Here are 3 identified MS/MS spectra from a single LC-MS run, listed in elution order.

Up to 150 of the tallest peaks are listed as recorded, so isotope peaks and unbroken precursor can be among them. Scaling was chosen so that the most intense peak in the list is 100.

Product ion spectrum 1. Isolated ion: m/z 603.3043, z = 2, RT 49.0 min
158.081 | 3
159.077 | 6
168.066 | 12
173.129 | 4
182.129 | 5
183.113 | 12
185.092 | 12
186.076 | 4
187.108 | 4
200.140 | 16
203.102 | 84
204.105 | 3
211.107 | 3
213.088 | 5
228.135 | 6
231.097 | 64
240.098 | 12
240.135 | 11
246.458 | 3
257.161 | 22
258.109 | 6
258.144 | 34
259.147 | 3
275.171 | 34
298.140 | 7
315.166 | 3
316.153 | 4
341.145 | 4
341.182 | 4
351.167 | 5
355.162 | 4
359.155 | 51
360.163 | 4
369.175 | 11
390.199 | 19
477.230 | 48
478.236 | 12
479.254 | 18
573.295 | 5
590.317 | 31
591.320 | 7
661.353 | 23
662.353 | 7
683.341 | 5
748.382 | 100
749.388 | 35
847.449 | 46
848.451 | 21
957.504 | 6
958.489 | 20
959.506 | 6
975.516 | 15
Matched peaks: [(159.077, "internal SA"), (187.108, "internal VS"), (200.140, "internal QV-CO"), (203.102, "a2+"), (204.105, "a2+ isotope"), (213.088, "b2-H2O+"), (228.135, "internal QV"), (231.097, "b2+"), (240.098, "internal EQ-H2O"), (257.161, "y2-H2O+"), (258.109, "internal EQ"), (258.144, "y2-NH3+"), (259.147, "y2-NH3+ isotope"), (275.171, "y2+"), (315.166, "internal QVS"), (341.145, "b3-H2O+"), (359.155, "b3+"), (390.199, "y3+"), (477.230, "y4+"), (478.236, "y4+ isotope"), (479.254, "y9-H2O++"), (573.295, "y5-NH3+"), (590.317, "y5+"), (591.320, "y5+ isotope"), (661.353, "y6+"), (662.353, "y6+ isotope"), (748.382, "y7+"), (749.388, "y7+ isotope"), (847.449, "y8+"), (848.451, "y8+ isotope"), (957.504, "y9-H2O+"), (958.489, "y9-NH3+"), (975.516, "y9+")]
Best match: TEQVSALSDQK (0.99)

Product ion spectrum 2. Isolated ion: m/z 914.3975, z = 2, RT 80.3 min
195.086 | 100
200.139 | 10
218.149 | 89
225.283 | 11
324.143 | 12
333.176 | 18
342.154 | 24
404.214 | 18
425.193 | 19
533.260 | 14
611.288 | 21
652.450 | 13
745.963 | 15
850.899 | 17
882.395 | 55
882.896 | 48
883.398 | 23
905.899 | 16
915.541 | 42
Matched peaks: [(195.086, "b2+"), (200.139, "y2-H2O+"), (218.149, "y2+"), (324.143, "b3-H2O+"), (333.176, "y3+"), (342.154, "b3+"), (404.214, "y4+"), (425.193, "b4-H2O+"), (533.260, "y5+"), (611.288, "b6-H2O+"), (882.395, "prec-CH4SO++"), (882.896, "prec-CH4SO++ isotope"), (883.398, "prec-CH4SO++ 2nd isotope")]
Best match: HGFTSVM(+15.99)M(+15.99)DGSLEADAK (0.90)

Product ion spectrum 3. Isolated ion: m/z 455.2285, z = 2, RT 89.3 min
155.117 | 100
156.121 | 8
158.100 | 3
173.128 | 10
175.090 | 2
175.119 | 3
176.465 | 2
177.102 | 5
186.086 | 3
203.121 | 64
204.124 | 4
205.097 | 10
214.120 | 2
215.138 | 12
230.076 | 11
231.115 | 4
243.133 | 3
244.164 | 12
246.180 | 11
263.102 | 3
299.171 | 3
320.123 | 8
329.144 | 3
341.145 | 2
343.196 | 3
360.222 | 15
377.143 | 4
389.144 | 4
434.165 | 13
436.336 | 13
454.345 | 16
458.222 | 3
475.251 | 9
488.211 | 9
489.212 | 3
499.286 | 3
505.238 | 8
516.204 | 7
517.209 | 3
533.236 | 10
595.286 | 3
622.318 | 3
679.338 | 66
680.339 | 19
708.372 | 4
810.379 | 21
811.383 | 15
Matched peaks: [(177.102, "internal GF-CO"), (203.121, "a2+"), (204.124, "a2+ isotope"), (205.097, "internal GF"), (214.120, "internal NV"), (230.076, "internal DN"), (231.115, "b2+"), (246.180, "y2+"), (263.102, "internal FD"), (320.123, "internal GFD"), (329.144, "internal DNV"), (343.196, "y3-NH3+"), (360.222, "y3+"), (377.143, "internal FDN"), (434.165, "internal GFDN"), (458.222, "y4-NH3+"), (475.251, "y4+"), (622.318, "y5+"), (679.338, "y6+"), (680.339, "y6+ isotope"), (810.379, "y7+"), (811.383, "y7+ isotope")]
Best match: VMGFDNVK (0.99)

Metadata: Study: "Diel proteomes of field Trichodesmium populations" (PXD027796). Field populations of the nitrogen-fixing cyanobacterium Trichodesmium were sampled over a diel cycle in the subtropical Atlantic to follow day-night oscillations of the proteome. Colonies were collected in biological triplicate at several time points, and the study asks how photosynthesis and nitrogen fixation can occur together during the day. Sample conditions: organism: Trichodesmium; material: colonies of mixed morphology; setting: open ocean surface, subtropical Atlantic; extract: SDS protein extract, tryptic digest. The peptides result from digestion with trypsin. Acquisition was done on Q Exactive HF.